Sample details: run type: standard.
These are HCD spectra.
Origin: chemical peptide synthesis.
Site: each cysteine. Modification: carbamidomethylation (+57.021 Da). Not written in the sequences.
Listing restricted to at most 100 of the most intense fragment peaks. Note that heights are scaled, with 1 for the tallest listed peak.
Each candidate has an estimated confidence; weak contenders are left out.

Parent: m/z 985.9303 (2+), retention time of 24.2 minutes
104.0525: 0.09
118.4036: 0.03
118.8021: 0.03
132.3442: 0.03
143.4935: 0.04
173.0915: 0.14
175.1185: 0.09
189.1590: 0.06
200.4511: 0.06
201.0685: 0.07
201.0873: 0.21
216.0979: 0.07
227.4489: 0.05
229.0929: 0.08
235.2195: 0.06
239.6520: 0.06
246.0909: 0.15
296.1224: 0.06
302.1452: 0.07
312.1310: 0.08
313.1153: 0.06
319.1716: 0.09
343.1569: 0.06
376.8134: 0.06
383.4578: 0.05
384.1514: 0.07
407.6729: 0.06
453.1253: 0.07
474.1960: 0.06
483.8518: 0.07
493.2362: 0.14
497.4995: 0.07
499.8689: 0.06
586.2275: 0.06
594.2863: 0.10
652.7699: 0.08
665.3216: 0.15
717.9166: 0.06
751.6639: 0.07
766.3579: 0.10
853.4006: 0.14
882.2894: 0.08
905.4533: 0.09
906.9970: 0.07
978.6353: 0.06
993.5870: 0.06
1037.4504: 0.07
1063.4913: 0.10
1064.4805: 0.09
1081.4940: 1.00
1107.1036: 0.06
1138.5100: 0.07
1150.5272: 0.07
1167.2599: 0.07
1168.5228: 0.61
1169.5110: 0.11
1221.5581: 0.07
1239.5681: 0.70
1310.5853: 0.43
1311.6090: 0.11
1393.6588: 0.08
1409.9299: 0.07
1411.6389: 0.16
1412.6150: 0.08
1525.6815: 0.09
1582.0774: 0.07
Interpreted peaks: {"175.1185": "y1 +R", "319.1716": "y3 +SG", "493.2362": "y5 +SS", "594.2863": "y6 +T", "665.3216": "y7 +A", "766.3579": "y8 +T", "853.4006": "y9 +S", "1081.4940": "y11 +PM", "1168.5228": "y12 +S", "1239.5681": "y13 +A", "1310.5853": "y14 +A", "1411.6389": "y15 +T", "1525.6815": "y16 +N", "201.0873": "b2 +AE", "302.1452": "y3-NH3", "1063.4913": "y11-H2O", "1064.4805": "y11-NH3", "1150.5272": "y12-H2O", "1221.5581": "y13-H2O", "1393.6588": "y15-H2O", "173.0915": "a2", "216.0979": "int(NT)", "229.0929": "int(NN)", "246.0909": "int(MN)", "104.0525": "immonium M"}
Leading candidate: AEMNNTAASPMSTATSSSGR
Match confidence: 99%
Elemental formula: C75H127N25O33S2
Calculated mass: 1969.8470 Da
Precursor mass error: -0.5 ppm
Explained intensity: 65%
Measured neutral mass: 1969.846 Da